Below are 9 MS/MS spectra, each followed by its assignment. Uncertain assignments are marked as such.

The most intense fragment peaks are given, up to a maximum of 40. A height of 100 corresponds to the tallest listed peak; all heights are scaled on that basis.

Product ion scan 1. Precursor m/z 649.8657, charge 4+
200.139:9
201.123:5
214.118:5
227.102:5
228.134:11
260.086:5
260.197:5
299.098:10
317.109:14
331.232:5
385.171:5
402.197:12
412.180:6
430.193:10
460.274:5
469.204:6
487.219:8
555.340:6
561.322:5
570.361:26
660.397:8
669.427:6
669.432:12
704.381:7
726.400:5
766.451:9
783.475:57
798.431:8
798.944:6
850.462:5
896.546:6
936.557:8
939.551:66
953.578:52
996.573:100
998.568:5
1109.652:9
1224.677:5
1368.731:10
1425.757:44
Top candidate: no confident match

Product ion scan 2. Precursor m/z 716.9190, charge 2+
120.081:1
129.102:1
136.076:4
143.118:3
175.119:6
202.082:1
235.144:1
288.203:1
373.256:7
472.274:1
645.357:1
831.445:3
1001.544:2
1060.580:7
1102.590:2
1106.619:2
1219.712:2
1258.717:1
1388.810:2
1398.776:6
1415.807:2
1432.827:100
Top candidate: (cam)-RLFGVTTLDVVR [40%]
Peak identities: 1432.827 -> precursor+, 1060.580 -> b9+, 373.256 -> y3+, 175.119 -> y1+, 1106.619 -> y10+, 1219.712 -> y11+, 120.081 -> immonium F, 1258.717 -> b11+

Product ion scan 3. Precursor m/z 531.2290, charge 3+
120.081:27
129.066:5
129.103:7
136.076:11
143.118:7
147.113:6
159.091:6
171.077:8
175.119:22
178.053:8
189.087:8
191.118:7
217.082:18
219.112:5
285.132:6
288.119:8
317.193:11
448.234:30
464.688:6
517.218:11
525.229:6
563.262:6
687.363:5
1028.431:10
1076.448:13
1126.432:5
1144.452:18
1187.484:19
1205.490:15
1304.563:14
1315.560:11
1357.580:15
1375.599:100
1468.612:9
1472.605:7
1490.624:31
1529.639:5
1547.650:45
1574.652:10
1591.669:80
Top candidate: TDAVEALYQDMAAR with a calcium ion in place of two protons (+37.947 Da); the site is not settled [90%]
Peak identities: 1375.599 -> y12+, 1591.669 -> precursor+, 1490.624 -> y13+, 448.234 -> y4+, 175.119 -> y1+, 1187.484 -> y10-H2O+, 1144.452 -> b10+, 217.082 -> b2+, 1357.580 -> y12-H2O+, 1205.490 -> y10+, 1304.563 -> y11+, 317.193 -> y3+, 136.076 -> immonium Y, 288.119 -> b3+, 189.087 -> a2+, 1472.605 -> y13-H2O+, 525.229 -> precursor-H2O+++, 563.262 -> y5+, 1126.432 -> b10-H2O+

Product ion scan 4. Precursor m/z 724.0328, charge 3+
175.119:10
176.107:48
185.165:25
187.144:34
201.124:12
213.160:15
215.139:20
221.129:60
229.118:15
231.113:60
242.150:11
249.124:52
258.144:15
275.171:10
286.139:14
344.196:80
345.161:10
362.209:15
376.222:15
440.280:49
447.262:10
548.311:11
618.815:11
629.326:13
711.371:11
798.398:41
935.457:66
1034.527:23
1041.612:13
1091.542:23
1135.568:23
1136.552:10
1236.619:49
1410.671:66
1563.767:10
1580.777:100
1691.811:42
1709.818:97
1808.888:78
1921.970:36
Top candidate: no peptide assigned

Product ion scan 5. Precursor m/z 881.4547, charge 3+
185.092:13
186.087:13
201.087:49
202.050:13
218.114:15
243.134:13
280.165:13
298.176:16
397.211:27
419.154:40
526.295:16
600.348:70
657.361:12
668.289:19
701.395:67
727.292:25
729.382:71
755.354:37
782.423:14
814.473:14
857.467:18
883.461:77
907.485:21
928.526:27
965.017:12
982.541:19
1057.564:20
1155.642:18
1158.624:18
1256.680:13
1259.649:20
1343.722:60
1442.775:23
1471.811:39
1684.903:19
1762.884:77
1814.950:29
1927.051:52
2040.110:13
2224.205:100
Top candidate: AEW(diox)PSLLEELVSTGQLKPEQVEK [90%]
Peak identities: 2224.205 -> y20+, 729.382 -> y6+, 1343.722 -> y12+, 1927.051 -> y17+, 201.087 -> b2+, 419.154 -> b3+, 1442.775 -> y13+, 907.485 -> y16++, 1684.903 -> y15+, 1155.642 -> y10+, 857.467 -> y7+, 298.176 -> PSL internal, 1256.680 -> y11+, 186.087 -> GQ internal, 243.134 -> LE internal, 185.092 -> PS internal, 280.165 -> PSL-H2O internal, 2040.110 -> y18+

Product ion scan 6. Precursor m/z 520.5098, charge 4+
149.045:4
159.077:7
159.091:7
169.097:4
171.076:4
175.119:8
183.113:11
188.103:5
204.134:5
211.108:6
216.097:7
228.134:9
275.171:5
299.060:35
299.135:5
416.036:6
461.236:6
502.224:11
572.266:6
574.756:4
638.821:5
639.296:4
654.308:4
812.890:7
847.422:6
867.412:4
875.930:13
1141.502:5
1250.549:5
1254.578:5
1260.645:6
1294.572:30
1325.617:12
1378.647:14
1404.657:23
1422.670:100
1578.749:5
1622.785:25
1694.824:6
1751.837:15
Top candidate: LNTGASIPAIGLGTWQGEAGK, carrying a calcium ion in place of two protons (+37.947 Da) at an undetermined site [90%]
Peak identities: 1422.670 -> y14+, 1622.785 -> y16+, 1404.657 -> y14-H2O+, 875.930 -> y18++, 1325.617 -> y13+, 228.134 -> b2+, 159.091 -> immonium W, 159.077 -> TG internal, 216.097 -> NT internal, 847.422 -> y17++, 211.108 -> b2-NH3+, 1254.578 -> y12+, 275.171 -> y3+, 204.134 -> y2+, 1141.502 -> y11+, 188.103 -> NT-CO internal, 867.412 -> y18-NH3++, 654.308 -> y13-H2O++, 169.097 -> PA internal

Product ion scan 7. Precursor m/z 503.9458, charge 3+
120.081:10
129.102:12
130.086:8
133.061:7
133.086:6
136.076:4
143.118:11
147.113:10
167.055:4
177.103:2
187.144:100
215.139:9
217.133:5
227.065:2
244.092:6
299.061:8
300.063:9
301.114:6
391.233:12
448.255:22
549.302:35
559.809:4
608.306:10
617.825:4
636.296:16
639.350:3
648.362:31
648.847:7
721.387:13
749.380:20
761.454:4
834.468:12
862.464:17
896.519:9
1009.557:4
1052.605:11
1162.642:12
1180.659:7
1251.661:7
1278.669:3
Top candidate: no peptide assigned

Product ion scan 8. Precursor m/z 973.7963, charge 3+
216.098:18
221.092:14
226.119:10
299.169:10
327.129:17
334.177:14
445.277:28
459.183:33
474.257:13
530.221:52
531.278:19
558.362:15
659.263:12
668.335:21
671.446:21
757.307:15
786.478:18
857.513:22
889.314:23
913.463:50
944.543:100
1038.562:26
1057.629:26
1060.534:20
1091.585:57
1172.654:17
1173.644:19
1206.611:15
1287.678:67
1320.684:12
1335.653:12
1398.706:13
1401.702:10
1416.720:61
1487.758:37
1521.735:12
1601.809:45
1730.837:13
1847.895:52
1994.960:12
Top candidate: GYLWNYGAFPQTWEDPNVIH(cam)PETK [30%]; or GYLWNYGAFPQTWEDPNVIHPE(cam)TK [10%]
Too few site-determining ions to place the modification firmly.
Peak identities, assuming the first: 1091.585 -> y9+, 1847.895 -> y15+, 668.335 -> y5+, 327.129 -> DPN internal, 1206.611 -> y10+, 221.092 -> b2+, 334.177 -> b3+, 474.257 -> y4+, 1521.735 -> y12+, 1994.960 -> y16+, 1335.653 -> y11+

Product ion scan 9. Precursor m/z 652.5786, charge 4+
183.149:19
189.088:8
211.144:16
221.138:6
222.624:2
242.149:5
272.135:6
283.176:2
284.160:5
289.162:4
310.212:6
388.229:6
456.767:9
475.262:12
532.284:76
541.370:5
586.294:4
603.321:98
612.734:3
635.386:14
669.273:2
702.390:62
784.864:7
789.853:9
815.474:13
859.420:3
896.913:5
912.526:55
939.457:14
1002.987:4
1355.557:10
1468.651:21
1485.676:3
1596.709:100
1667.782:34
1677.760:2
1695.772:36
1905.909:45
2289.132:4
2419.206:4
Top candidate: TSIQDQDELSSLLQVPLVAGSVNR with a calcium ion in place of two protons (+37.947 Da) (unlocalised) [90%]
Peak identities: 1596.709 -> b14+, 603.321 -> y6+, 532.284 -> y5+, 702.390 -> y7+, 912.526 -> y9+, 1905.909 -> b17+, 1695.772 -> b15+, 1667.782 -> a15+, 1468.651 -> b13+, 183.149 -> PL-CO internal, 211.144 -> PL internal, 815.474 -> y8+, 475.262 -> y4+, 1355.557 -> b12+, 456.767 -> y9++, 189.088 -> b2+, 388.229 -> y3+, 272.135 -> y2-NH3+, 310.212 -> VPL internal, 284.160 -> b3-H2O+, 242.149 -> IQ internal, 289.162 -> y2+, 2419.206 -> y22+, 586.294 -> y6-NH3+, 1677.760 -> b15-H2O+

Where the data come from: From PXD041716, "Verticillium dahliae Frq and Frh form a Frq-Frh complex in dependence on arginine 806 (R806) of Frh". The sample material stems from Verticillium dahliae JR2. The protease used was trypsin. Instrument | Q Exactive HF. The peak lists were processed by MaxQuant, which moves fragments of known charge to their 1+ m/z.